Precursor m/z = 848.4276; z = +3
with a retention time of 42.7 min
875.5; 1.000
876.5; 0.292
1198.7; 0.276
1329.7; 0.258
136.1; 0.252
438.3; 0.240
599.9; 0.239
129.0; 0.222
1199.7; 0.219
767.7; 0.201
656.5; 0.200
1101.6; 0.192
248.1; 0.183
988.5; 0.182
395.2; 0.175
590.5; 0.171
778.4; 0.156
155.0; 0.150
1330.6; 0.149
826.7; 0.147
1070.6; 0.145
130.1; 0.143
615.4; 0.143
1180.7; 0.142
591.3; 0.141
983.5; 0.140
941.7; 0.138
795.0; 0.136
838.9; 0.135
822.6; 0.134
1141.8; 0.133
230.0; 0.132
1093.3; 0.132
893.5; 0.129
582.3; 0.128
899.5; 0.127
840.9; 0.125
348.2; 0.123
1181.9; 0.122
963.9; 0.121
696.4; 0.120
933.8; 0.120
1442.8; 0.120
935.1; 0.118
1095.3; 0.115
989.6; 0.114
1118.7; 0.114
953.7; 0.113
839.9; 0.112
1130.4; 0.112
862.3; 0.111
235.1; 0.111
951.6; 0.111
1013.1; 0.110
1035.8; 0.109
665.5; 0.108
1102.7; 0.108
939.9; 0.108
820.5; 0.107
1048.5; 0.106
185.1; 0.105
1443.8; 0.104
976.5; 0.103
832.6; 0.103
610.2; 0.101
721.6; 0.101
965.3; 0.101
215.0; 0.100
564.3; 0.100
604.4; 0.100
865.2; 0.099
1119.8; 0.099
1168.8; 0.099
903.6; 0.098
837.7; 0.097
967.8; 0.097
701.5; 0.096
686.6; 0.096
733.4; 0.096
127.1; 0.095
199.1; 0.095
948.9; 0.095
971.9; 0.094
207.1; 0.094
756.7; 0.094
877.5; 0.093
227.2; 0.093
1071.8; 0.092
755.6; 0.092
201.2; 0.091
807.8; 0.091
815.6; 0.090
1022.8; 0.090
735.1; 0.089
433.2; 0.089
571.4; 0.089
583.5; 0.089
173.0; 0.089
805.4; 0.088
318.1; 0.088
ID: AYITFHSYSQMLLIPYGYTFK [almost certain, 98%]
Molecular formula: C124H175N25O31S
Theoretical neutral mass: 2542.2607 Da
Precursor mass error: +0.1 ppm
Protein: Mast cell carboxypeptidase A (Cpa3, P15089)
Location: 299-319
Taxon: Mus musculus
Observed mass: 2542.261 Da
Order taken from the database: A1-Y2, T4-H6, G17-Y18, T19-K21
Identified fragments: 136.1 imm. Y, 207.1 a2, 235.1 b2, 348.2 b3, 395.2 y3, 599.9 b10++, 615.4 y5, 665.5 b11++, 733.4 b6, 778.4 y6, 820.5 b7, 875.5 y7, 876.5 y7 13C, 965.3 b16++, 983.5 b8, 988.5 y8, 989.6 y8 13C, 1070.6 b9, 1071.8 b9 13C, 1101.6 y9, 1102.7 y9 13C, 1198.7 b10, 1199.7 b10 13C, 1329.7 b11, 1330.6 b11 13C, 1442.8 b12, 1443.8 b12 13C

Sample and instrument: The sample analysed here came from Mus musculus. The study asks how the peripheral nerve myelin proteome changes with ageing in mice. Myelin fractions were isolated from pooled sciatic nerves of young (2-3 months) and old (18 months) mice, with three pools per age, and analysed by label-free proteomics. Conditions of this sample: strain: C57BL/6J; material: sciatic nerve myelin fraction (pooled nerves); extract: myelin isolated by sucrose gradient ultracentrifugation. Proteins were subjected to digestion with trypsin. MS2 spectra: HCD, acquired on Orbitrap Fusion Lumos. The fragment scans are low resolution (about ±0.5 m/z).